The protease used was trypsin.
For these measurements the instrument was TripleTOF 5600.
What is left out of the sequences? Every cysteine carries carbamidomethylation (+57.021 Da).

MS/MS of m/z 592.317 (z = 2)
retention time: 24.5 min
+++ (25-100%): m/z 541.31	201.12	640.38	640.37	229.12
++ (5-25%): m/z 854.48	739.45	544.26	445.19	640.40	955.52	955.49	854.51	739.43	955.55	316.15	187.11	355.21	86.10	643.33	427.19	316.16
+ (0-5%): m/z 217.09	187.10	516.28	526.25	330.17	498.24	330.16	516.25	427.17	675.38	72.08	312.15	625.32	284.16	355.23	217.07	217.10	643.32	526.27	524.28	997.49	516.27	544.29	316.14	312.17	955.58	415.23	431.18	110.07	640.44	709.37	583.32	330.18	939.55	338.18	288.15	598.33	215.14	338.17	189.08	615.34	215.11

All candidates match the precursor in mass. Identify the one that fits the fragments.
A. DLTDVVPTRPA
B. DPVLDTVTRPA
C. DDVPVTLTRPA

(A)
Matched fragment ions of the b and y series: 11 for A, 2 for B and 4 for C.

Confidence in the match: 0.99
Fragment ions: 86.10 immonium L/I, 187.10 y2, 201.12 a2, 215.14 int LT, 217.09 int TD, 229.12 b2, 312.15 b3-H2O, 330.16 b3, 330.17 int LTD, 355.21 int PTR, 427.17 b4-H2O, 445.19 b4, 516.27 a5, 524.28 y5-NH3, 526.25 b5-H2O, 541.31 y5, 544.26 b5, 583.32 p-H2O++, 615.34 a6, 625.32 b6-H2O, 640.38 y6, 643.33 b6, 739.45 y7, 854.48 y8, 955.52 y9